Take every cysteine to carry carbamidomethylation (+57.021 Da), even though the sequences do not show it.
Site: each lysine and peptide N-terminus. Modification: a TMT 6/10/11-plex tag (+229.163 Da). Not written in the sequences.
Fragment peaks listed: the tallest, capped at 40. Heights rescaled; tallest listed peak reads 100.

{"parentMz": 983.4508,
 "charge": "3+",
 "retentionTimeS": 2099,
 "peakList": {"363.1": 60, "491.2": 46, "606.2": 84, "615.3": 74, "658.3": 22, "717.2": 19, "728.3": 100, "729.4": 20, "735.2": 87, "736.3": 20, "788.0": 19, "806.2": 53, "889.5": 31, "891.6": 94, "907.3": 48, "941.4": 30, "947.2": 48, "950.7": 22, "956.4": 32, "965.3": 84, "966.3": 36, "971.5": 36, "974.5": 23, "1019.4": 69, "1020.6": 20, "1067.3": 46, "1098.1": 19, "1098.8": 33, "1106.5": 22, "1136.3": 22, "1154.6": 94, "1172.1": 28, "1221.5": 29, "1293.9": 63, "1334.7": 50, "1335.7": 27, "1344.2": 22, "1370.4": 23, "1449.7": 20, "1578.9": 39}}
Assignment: AQSVLYQSDLDESESCTAEDGATSR (almost certain, 99%)
Formula: C116[13C]4H191N32[15N]O51S
Error: +3.9 ppm
Bonds covered: 17 of 24
Neutral mass: 2947.331 Da
Order taken from the database: A1-V4, S13-S15, G21-A22, S24-R25
Fragment ions: 363.1 = y3; 491.2 = y5; 606.2 = y6; 615.3 = b4; 717.2 = y7-H2O; 728.3 = b5; 729.4 = b5 isotope; 735.2 = y7; 736.3 = y7 isotope; 806.2 = y8; 891.6 = b6; 907.3 = y9; 941.4 = b15^2+; 965.3 = y18^2+; 1019.4 = b7; 1067.3 = y10; 1106.5 = b8; 1136.3 = y11-H2O; 1172.1 = b19^2+; 1221.5 = b9; 1293.9 = b22^2+; 1334.7 = b10; 1335.7 = b10 isotope; 1344.2 = b23^2+; 1370.4 = y13; 1449.7 = b11

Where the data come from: Sample from Homo sapiens. Experimental condition: material: cells (streptavidin-enriched proximity-labeled proteins); genotype: doxycycline-inducible AT1R-APEX overexpression; extract: biotin-streptavidin enrichment; method: TMT multiplexed labeling, Orbitrap. Proteins were digested with trypsin. Method used for fragmentation: CID. Expect fragment mass errors of up to 0.5 m/z.